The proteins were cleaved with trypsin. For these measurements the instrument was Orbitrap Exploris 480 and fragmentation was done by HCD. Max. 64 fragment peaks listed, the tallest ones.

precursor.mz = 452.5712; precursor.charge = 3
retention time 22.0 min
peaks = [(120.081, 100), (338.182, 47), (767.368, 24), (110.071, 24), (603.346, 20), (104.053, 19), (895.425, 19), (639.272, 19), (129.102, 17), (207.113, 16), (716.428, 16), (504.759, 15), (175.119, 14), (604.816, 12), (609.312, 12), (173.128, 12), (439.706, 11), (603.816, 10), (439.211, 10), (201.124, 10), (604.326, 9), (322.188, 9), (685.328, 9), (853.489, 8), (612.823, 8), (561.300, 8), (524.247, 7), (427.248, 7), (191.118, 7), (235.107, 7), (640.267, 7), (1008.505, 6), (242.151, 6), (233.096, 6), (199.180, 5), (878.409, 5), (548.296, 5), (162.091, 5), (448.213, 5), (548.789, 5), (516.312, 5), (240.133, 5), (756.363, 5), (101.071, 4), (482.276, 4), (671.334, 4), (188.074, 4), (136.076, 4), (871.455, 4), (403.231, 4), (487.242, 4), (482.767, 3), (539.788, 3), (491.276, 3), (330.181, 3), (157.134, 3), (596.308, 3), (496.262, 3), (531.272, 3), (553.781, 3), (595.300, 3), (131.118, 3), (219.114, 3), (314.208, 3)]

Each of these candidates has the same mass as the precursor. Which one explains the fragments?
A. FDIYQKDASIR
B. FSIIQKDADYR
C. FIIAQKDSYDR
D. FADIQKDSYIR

(B)

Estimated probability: 0.99
Fragment annotation: 120.081 -> imm. F; 338.182 -> y2; 767.368 -> y6; 895.425 -> y7; 639.272 -> y5; 207.113 -> a2; 504.759 -> y8 2+; 175.119 -> y1; 604.816 -> y10 2+; 173.128 -> int(SI-CO); 439.706 -> y7-NH3 2+; 439.211 -> y7-H2O 2+; 201.124 -> int(SI); 561.300 -> y9 2+; 524.247 -> y4; 235.107 -> b2; 1008.505 -> y8; 242.151 -> int(IQ); 448.213 -> y7 2+; 101.071 -> imm. Q; 136.076 -> imm. Y; 330.181 -> b3-H2O; 596.308 -> y10-NH3 2+; 314.208 -> int(SII)
Another precursor seems to contribute: MENQHLSLLDR [z=3] - 403.231 -> y3; 516.312 -> y4; 603.346 -> y5; 716.428 -> y6; 853.489 -> y7